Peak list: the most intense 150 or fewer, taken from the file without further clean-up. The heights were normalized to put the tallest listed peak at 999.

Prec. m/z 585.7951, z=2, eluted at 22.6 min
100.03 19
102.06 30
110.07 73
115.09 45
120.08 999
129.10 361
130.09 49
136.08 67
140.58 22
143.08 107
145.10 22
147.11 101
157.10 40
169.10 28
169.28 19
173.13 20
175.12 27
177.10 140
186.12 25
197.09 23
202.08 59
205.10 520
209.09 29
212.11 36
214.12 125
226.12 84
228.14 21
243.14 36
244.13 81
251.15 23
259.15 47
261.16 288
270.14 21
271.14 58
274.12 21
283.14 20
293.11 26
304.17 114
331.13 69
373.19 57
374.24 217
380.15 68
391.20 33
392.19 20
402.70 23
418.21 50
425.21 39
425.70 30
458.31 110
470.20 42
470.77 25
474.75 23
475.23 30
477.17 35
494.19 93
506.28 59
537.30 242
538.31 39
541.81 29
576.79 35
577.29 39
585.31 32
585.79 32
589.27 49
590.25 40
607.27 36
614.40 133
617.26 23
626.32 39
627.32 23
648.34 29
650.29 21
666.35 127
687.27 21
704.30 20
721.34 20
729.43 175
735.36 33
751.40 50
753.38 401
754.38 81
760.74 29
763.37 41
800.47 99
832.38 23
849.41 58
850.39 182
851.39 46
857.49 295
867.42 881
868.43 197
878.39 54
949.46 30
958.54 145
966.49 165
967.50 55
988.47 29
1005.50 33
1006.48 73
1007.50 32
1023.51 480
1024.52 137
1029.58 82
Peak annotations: 102.06 is immonium E, 120.08 is immonium F, 129.10 is y1-H2O, 130.09 is y1-NH3, 136.08 is immonium Y, 147.11 is y1, 157.10 is int GV, 177.10 is a2, 202.08 is int NS, 205.10 is b2, 228.14 is int LN, 243.14 is y2-H2O, 244.13 is y2-NH3, 261.16 is y2, 271.14 is int GVN, 293.11 is int EY, 304.17 is b3, 331.13 is int NSE, 374.24 is y3, 380.15 is int SEY, 391.20 is int YLN, 418.21 is b4, 425.21 is y7-H2O^2, 425.70 is y7-NH3^2, 474.75 is y8-H2O^2, 475.23 is y8-NH3^2, 494.19 is int NSEY, 537.30 is y4, 538.31 is y4 M+1, 576.79 is prec-H2O^2, 617.26 is b6-NH3, 648.34 is y5-H2O, 666.35 is y5, 735.36 is y6-H2O, 753.38 is y6, 754.38 is y6 M+1, 849.41 is y7-H2O, 850.39 is y7-NH3, 851.39 is y7-NH3 M+1, 867.42 is y7, 868.43 is y7 M+1, 949.46 is y8-NH3, 966.49 is y8, 967.50 is y8 M+1, 1005.50 is y9-H2O, 1023.51 is y9, 1024.52 is y9 M+1
Peptide call: FGVNSEYLNK (99%)
Modified residues: none | Molecular formula: C53H79N13O17 | Mass error: +3.4 ppm | Intensity explained: 71% | Bond coverage: 9 of 9 | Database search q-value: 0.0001 | From protein: Archaeal glutamate synthase [NADPH] (gltB, Q6M137) | Position in protein: 234-243 | Neutral mass: 1169.576 Da | Order not shown by the fragments: none
Further peaks fit a co-eluting peptide: AAATGADGVGLLR (2+), giving 143.08 is b2, 175.12 is y1, 214.12 is b3, 458.31 is y4, 614.40 is y6, 729.43 is y7, 857.49 is y9, 958.54 is y10, 1029.58 is y11

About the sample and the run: The study's record names Nitratidesulfovibrio vulgaris str. Hildenborough and Methanococcus maripaludis S2. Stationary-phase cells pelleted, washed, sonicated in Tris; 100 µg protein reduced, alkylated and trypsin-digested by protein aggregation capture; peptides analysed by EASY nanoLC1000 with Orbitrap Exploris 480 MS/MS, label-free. Recorded for this sample: treatment: monoculture; material: whole cells; medium: CCMA medium, anaerobic, 37 °C; time: stationary phase. Protease for the digest: trypsin. The instrument was Orbitrap Exploris 480, and the fragmentation method was HCD.